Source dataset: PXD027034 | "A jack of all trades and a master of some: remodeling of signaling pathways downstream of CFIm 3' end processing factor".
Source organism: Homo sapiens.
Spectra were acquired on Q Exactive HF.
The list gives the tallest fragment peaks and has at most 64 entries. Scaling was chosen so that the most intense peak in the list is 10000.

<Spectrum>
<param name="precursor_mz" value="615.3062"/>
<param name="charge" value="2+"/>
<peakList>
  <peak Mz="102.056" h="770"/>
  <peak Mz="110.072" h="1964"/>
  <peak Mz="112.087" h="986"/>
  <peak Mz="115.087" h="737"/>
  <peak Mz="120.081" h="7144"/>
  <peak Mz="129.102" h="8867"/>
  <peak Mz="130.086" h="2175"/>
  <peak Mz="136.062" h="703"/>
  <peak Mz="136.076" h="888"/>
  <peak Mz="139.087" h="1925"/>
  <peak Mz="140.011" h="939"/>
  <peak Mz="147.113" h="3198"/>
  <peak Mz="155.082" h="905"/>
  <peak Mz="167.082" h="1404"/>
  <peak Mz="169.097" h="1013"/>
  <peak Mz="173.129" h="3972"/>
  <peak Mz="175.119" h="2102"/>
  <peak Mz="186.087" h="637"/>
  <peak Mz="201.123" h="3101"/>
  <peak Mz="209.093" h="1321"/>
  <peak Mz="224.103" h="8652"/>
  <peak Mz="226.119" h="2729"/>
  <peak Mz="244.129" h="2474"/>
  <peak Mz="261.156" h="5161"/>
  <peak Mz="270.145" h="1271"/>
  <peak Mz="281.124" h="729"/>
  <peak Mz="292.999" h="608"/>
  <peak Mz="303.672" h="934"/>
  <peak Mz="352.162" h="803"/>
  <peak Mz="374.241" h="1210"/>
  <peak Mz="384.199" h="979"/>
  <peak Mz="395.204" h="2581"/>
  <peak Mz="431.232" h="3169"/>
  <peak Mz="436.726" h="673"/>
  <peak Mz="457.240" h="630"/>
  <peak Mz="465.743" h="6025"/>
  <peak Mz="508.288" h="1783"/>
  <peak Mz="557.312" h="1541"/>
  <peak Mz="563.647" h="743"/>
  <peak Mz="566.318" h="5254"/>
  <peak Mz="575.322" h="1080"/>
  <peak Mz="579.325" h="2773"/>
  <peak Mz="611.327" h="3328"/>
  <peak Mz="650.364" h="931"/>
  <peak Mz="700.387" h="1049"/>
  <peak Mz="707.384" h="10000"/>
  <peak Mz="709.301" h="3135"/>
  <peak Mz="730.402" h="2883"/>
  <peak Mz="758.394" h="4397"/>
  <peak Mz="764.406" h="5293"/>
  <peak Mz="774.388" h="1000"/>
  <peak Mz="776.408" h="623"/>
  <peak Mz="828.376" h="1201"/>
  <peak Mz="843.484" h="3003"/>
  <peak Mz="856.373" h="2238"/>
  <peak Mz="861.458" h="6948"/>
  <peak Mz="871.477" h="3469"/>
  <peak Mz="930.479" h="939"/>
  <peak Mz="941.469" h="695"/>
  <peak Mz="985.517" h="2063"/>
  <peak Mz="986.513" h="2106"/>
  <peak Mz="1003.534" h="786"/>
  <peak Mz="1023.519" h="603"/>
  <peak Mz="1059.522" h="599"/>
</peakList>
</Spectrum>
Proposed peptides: not identified
Observed mass: 1228.598 Da